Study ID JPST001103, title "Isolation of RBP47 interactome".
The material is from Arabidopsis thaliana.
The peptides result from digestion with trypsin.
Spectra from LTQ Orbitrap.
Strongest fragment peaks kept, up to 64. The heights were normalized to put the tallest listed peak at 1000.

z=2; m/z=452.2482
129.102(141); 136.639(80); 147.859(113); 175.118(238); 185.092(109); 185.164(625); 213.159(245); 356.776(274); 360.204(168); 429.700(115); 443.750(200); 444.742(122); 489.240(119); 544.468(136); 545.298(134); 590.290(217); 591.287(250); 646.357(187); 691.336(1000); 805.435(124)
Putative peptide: VLTTEANR
Est. probability: 99%
Precursor error: -0.3 ppm; Share of listed intensity explained: 53%
Annotated peaks:
691.336	y6
185.164	a2
213.159	b2
175.118	y1
590.290	y5
489.240	y4